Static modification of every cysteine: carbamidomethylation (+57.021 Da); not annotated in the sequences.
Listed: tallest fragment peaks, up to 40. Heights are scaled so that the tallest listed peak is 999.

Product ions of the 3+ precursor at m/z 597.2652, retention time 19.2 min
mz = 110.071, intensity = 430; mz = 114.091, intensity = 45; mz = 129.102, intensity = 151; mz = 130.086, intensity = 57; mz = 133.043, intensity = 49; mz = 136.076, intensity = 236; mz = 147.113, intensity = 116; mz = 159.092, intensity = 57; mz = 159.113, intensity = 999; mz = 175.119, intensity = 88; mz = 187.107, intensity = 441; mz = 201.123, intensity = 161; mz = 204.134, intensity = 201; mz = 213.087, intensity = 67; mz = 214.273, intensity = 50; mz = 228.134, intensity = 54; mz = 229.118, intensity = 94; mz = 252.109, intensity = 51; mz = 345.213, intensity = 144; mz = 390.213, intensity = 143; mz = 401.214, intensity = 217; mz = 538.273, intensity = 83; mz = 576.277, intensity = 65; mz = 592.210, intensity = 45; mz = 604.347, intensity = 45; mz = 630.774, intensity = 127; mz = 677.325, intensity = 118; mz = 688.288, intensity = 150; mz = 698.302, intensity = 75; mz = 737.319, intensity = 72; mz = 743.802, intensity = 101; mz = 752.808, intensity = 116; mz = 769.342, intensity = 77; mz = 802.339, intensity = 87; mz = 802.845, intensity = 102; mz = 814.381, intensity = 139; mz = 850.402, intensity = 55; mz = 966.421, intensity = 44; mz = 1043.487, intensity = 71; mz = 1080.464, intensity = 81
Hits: {"SVVEDGCTQHTGEWGK": "99%"}
Modifications: only the fixed ones
Theoretical neutral mass: 1788.7737 Da
Cleavages seen: 11 of 15
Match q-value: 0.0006
Cleavage: one end was not made by the enzyme
Residues whose order the peaks leave open: S1-V2, G6-C7, T8-Q9, G12-E13
Matched peaks: y1 147.113 | y2 204.134 | y3 390.213 | y5 576.277 | y6 677.325 | y7 814.381 | y9 1043.487 | y11++ 630.774 | y12++ 688.288 | y13++ 752.808 | y14++ 802.339 | b2 187.107 | y1-H2O 129.102 | y1-NH3 130.086 | y13-H2O++ 743.802 | a2 159.113 | int VE-CO 201.123 | int VE 229.118 | Imm-H 110.071 | Imm-C(cam) 133.043 | Imm-W 159.092 | y14++ isotope 802.845

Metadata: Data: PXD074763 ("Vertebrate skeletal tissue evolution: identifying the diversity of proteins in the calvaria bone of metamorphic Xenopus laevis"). Species: Xenopus laevis. The sample: material: calvaria bone (frontoparietal); time: stage NF60 (metamorphic tadpole). Digestion enzyme: trypsin. The instrument in this experiment was Q Exactive HF-X; ions were fragmented by HCD.